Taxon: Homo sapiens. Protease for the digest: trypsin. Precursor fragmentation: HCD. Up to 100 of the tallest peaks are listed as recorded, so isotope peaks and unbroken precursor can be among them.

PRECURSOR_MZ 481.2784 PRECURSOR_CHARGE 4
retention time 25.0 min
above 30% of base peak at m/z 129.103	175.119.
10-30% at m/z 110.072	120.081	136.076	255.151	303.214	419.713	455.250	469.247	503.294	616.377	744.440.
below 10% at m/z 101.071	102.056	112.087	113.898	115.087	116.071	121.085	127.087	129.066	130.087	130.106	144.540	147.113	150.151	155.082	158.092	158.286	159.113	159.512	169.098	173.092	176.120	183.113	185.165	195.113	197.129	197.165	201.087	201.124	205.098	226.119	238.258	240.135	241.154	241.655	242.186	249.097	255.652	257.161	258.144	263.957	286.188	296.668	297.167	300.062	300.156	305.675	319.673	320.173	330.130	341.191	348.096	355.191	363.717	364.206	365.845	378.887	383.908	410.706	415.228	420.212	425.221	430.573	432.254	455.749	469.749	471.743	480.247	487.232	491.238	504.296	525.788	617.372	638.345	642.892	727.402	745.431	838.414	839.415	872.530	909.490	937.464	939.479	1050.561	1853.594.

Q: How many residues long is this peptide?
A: It contains 16 residues.

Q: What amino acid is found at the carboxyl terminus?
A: Arginine, symbol R.

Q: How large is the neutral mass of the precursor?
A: It is 1921.084 Da, since (m/z − 1.00728) × 4 gives that value.

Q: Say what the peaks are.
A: {"175.119": "y1 +R", "303.214": "y2 +K", "432.254": "y3 +E", "503.294": "y4 +A", "616.377": "y5 +L", "744.440": "y6 +Q", "872.530": "y7 +K", "642.892": "y11(2+)", "255.151": "b4(2+)", "319.673": "b5(2+) +E", "355.191": "b6(2+) +A", "838.414": "b7 +E", "419.713": "b7(2+)", "469.247": "b8(2+) +V", "1050.561": "b9 +L", "525.788": "b9(2+)", "158.092": "y1-NH3", "286.188": "y2-NH3", "415.228": "y3-NH3", "727.402": "y6-NH3", "363.717": "y6-H2O(2+)", "364.206": "y6-NH3(2+)", "410.706": "b7-H2O(2+)", "173.092": "internal EA-CO", "201.087": "internal EA", "240.135": "internal EK-H2O", "242.186": "internal LK", "257.161": "internal KQ", "258.144": "internal EK", "300.156": "internal AEV", "330.130": "internal EAE", "101.071": "Imm-Q", "102.056": "Imm-E", "110.072": "Imm-H", "112.087": "Imm-R-NH3", "176.120": "y1 isotope", "255.652": "b4(2+) isotope", "320.173": "b5(2+) isotope", "420.212": "b7(2+) isotope", "469.749": "b8(2+) isotope", "504.296": "y4 isotope", "839.415": "b7 isotope"}

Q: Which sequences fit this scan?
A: {"RKSHEAEVLKQLAEKR": "99%"}

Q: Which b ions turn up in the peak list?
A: b4, b5, b6, b7, b8 and b9.

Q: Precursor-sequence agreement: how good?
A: The expected m/z is 481.2787, making the error -0.6 ppm.